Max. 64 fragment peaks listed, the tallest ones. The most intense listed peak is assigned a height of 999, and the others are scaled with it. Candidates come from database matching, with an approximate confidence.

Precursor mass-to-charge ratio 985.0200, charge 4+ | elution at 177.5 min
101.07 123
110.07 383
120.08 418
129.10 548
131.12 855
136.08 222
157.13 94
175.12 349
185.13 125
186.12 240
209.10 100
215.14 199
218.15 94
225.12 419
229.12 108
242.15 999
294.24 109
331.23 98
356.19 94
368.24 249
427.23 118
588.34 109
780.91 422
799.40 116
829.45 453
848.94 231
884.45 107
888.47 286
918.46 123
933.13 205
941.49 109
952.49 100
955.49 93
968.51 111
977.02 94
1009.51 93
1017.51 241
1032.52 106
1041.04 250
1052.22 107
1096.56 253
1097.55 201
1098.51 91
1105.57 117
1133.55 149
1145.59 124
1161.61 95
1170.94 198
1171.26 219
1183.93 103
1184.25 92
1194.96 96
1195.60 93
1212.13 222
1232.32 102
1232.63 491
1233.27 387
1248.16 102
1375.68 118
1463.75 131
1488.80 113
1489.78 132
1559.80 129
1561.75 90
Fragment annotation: 101.07 imm(Q) | 110.07 imm(H) | 120.08 imm(F) | 129.10 y1-H2O | 218.15 y2 | 225.12 b2-NH3 | 242.15 b2 | 331.23 y3 | 356.19 b3 | 427.23 b4 | 588.34 y5 | 799.40 b14-NH3(2+) | 848.94 y15(2+) | 888.47 y8 | 1017.51 y9 | 1032.52 y19-NH3(2+) | 1041.04 y19(2+) | 1096.56 y20-NH3(2+) | 1161.61 y21(2+) | 1212.13 y22(2+) | 1232.32 y33(3+) | 1375.68 y12 | 1488.80 y13 | 1559.80 y14
Candidates, best first:
1) LQNALNEQRVEFATLQEALAHALTEKEGKDQELAK picked at isotope +1	0.90
Molecular formula: C170H279N49O58 | Matched intensity: 43% | Cleavages seen: 15 of 34 | Protein: Nuclear mitotic apparatus protein 1 (NUMA1, Q14980) | Position in protein: 1034-1068 | Taxon: Homo sapiens | Observed mass: 3936.051 Da (M+1 peak) | Stretches of unproven order: L1-Q2, L5-A13, L15-Q16, E17-A20, T24-K26, G28-D30, Q31-E32, A34-K35

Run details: Organism(s): Homo sapiens. Conditions of this sample: material: peripheral blood mononuclear cells; treatment: inflammatory stimulation plus dexamethasone; extract: nuclear proteins; method: Q Exactive LC-MS/MS. Digestion enzyme: trypsin. Fragmentation mode: HCD.